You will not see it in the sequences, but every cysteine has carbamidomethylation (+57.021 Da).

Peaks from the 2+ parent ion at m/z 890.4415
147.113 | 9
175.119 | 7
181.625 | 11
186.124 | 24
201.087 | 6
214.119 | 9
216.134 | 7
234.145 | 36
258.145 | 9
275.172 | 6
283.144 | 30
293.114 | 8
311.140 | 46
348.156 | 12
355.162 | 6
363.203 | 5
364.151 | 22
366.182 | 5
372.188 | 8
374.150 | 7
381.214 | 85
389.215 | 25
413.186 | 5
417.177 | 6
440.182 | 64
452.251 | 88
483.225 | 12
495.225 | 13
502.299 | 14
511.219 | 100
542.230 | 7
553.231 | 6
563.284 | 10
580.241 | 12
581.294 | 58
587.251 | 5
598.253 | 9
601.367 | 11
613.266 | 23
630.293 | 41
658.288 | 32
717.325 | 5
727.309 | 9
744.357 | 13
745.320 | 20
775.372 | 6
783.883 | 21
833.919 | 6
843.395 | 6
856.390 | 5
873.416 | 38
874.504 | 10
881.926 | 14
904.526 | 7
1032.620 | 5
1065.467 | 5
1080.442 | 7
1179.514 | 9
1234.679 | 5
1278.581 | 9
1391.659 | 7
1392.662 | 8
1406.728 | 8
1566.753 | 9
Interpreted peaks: {"147.113": "y1", "186.124": "a2", "214.119": "b2", "258.145": "y2-17", "275.172": "y2", "372.188": "y3-17", "374.150": "b3", "389.215": "y3", "502.299": "y4", "601.367": "y5", "744.357": "b14-18^2", "775.372": "y14-17^2", "783.883": "y14^2", "881.926": "prec-17^2", "904.526": "y8", "1032.620": "y9", "1080.442": "b10", "1179.514": "b11", "1234.679": "y11", "1278.581": "b12", "1391.659": "b13", "1392.662": "b13 13C", "1406.728": "y13", "1566.753": "y14"}
Matches:
#1 NVCGDSDKGFVVINQK 99%
Modifications: only the fixed ones
Molecular formula: C75H122N22O26S
Monoisotopic mass: 1778.8621 Da
Error: +3.5 ppm
Matched intensity: 22%
Bonds covered: 11 of 15
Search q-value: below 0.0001
Neutral mass: 1778.868 Da
Residues whose order the peaks leave open: N1-V2, G4-D5, S6-D7, G9-F10

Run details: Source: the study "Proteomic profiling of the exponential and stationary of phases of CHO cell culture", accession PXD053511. Source species: Cricetulus griseus. Sample details: strain: CHO-K1GS (non-antibody producing); material: cell pellet; medium: CD FortiCHO with 4 mM L-glutamine; treatment: cycloheximide before harvest; dose: 100 µg/ml for 5 min; time: 96 h (exponential phase). Peptides were produced with trypsin as the protease. Fragmentation: HCD; instrument: Orbitrap Eclipse.